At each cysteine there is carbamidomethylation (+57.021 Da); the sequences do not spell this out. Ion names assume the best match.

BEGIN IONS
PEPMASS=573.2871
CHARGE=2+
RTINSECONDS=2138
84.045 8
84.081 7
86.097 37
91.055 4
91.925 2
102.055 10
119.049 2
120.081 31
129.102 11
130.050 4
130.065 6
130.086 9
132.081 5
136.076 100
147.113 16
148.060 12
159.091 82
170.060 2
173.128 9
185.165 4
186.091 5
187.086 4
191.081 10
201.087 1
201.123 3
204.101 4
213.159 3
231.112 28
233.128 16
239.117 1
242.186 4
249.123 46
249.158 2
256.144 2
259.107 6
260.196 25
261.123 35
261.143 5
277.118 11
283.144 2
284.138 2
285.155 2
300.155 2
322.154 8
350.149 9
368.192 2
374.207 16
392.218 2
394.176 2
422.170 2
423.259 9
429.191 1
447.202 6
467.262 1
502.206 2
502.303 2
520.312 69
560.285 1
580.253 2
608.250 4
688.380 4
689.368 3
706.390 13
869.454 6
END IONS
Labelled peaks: immonium E-H2O at 84.045 | immonium K-NH3 at 84.081 | immonium L/I at 86.097 | a1+ at 102.055 | immonium F at 120.081 | y1-H2O+ at 129.102 | y1-NH3+ at 130.086 | immonium Y at 136.076 | y1+ at 147.113 | immonium W at 159.091 | int. PY-CO at 233.128 | y2-H2O+ at 242.186 | a2+ at 249.123 | int. WP-CO at 256.144 | b2-H2O+ at 259.107 | y2+ at 260.196 | int. PY at 261.123 | b2+ at 277.118 | int. WP at 284.138 | int. YW-CO at 322.154 | int. YW at 350.149 | int. PYL at 374.207 | b3-H2O+ at 422.170 | y3+ at 423.259 | int. YWP at 447.202 | y4-H2O+ at 502.303 | y4+ at 520.312 | int. WPYL at 560.285 | b4-H2O+ at 608.250 | y5-NH3+ at 689.368 | y5+ at 706.390 | y6+ at 869.454
Peptide call: EFYWPYLK (99%)
PTMs: none; Chemical formula: C60H76N10O13; Calculated monoisotopic mass: 1144.5593 Da; Matched intensity: 81%; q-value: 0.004; Observed mass: 1144.560 Da; Peptide ends: one end was not made by the enzyme; Stretches of unproven order: E1-F2

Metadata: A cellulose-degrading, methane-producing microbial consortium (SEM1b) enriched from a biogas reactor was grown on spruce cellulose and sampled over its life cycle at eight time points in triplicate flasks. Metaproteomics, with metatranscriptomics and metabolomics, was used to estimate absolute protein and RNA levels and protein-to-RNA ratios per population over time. Sample conditions: organism: SEM1b microbial consortium (Ruminiclostridium thermocellum, Coprothermobacter proteolyticus, Methanothermobacter thermautotrophicus and others); material: cells from culture; medium: spruce cellulose medium; time: 18 h. Protease: trypsin. MS instrument: Q Exactive | fragmentation: HCD.